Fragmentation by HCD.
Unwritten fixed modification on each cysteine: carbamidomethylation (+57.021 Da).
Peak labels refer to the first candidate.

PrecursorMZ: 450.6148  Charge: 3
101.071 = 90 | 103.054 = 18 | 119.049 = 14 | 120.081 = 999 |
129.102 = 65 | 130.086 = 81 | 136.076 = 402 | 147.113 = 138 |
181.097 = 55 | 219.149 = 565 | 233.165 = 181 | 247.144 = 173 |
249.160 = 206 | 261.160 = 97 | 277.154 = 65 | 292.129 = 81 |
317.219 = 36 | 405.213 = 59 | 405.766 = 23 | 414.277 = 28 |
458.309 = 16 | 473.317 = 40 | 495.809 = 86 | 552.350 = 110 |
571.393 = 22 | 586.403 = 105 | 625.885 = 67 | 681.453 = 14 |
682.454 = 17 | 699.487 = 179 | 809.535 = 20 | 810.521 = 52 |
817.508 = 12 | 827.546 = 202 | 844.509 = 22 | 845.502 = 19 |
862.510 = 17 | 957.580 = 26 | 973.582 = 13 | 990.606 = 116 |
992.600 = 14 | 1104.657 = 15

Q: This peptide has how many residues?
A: The peptide is 11 residues long.

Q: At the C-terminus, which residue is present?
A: Lysine (K).

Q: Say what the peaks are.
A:
  101.071 immonium Q
  120.081 immonium F
  129.102 y1-18
  130.086 y1-17
  136.076 immonium Y
  147.113 y1
  219.149 a2
  233.165 internal FL-28
  247.144 b2
  249.160 internal LY-28
  261.160 internal FL
  277.154 internal LY
  292.129 internal YQ
  317.219 y3
  405.213 internal LYQ
  405.766 y7-17^2
  414.277 y7^2
  473.317 y4
  495.809 y8^2
  552.350 y9^2
  586.403 y5
  625.885 y10^2
  682.454 y6-17
  699.487 y6
  810.521 y7-17
  827.546 y7
  973.582 y8-17
  990.606 y8

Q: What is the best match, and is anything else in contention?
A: VFLYQILRGLK (99%)

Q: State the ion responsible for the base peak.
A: m/z 120.081, ion immonium F, the immonium ion of phenylalanine.

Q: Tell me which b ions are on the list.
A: b2.

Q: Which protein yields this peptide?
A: Serine/threonine-protein kinase NLK (NLK, Q9UBE8), residues 243 to 253.

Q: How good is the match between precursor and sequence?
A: The calculated m/z is 450.6150, so the error is -0.4 ppm.